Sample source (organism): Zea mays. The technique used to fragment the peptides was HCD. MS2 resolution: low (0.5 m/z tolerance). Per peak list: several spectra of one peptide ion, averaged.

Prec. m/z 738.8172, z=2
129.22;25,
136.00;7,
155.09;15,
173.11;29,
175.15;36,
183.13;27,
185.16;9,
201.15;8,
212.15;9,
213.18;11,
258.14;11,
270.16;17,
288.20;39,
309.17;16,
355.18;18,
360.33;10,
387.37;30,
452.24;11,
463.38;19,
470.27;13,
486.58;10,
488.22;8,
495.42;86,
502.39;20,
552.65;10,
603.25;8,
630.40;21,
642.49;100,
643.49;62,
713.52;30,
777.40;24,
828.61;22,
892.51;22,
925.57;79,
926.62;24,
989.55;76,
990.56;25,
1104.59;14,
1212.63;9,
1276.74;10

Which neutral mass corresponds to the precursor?
Computed: 1475.620 Da. Method: (m/z − 1.00728) × 2.

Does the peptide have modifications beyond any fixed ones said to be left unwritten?
Yes. On the peptide: oxidation on M8.

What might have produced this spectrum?
EAGDDPDM(+15.99)QDVLR (99%)

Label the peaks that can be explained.
a2: 173.11
y1: 175.15
b2-H2O: 183.13
b2: 201.15
b3: 258.14
y2: 288.20
b4-H2O: 355.18
y3: 387.37
b5-H2O: 470.27
b5: 488.22
y8++: 495.42
y4: 502.39
y5: 630.40
y6: 777.40
y7: 892.51
y8: 989.55
y8 13C: 990.56
y9: 1104.59
y11: 1276.74

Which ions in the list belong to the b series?
b2, b3 and b5.

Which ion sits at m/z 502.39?
At m/z 502.39: y4, corresponding to the last 4 residues (DVLR), charge 1+.

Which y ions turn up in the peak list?
y1, y2, y3, y4, y5, y6, y7, y8, y9 and y11.